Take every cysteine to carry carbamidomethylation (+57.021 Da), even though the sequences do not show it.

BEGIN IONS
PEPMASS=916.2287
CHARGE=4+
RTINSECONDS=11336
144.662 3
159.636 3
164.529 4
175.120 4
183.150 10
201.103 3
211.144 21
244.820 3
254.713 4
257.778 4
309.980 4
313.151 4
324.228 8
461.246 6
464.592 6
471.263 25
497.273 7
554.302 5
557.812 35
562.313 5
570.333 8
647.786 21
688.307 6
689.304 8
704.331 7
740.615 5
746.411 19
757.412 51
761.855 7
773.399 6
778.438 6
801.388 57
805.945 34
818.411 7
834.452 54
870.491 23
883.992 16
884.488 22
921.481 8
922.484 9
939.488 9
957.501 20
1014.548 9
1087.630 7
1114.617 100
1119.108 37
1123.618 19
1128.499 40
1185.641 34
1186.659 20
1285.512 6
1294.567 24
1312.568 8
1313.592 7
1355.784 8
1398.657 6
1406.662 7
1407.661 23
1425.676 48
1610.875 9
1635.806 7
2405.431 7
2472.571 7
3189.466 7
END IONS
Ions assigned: 175.120 is y1, 757.412 is y6, 870.491 is y7, 1114.617 is y9, 557.812 is y9^2+, 1185.641 is y10, 1355.784 is y12, 1610.875 is y15, 805.945 is y15^2+, 834.452 is y16^2+, 883.992 is y17^2+, 957.501 is y18^2+, 1119.108 is y21^2+, 746.411 is y21^3+, 688.307 is b6, 801.388 is b7, 1128.499 is b10, 1312.568 is b12, 1425.676 is b13, 761.855 is b14^2+, 1635.806 is b15, 818.411 is b15^2+, 1294.567 is b12-H2O, 647.786 is b12-H2O^2+, 1407.661 is b13-H2O, 704.331 is b13-H2O^2+, 773.399 is a7, 183.150 is internal LP-CO, 211.144 is internal LP, 313.151 is internal GPGT, 324.228 is internal IPI, 471.263 is internal PIIM[+15.9949], 497.273 is internal PGTGIA, 570.333 is internal PIIM[+15.9949]V, 884.488 is y17^2+ 13C
Candidate peptides:
#1 TTNSFHLPDDPSIPIIM[+15.9949]VGPGTGIAPFIGFLQHR | 99%
Chemical formula: C168H257N43O47S
Calculated monoisotopic mass: 3660.8763 Da
Share of listed intensity explained: 80%
Protein match: Methionine synthase reductase (MTRR, Q9UBK8)
Protein positions: 526-559
Order taken from the database: T1-H6, P8-D10, P11-S12, P20-T22, G23-I24, P26-F27, G29-H33

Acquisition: Biological source: Homo sapiens. Digestion: trypsin. Fragmentation type: HCD.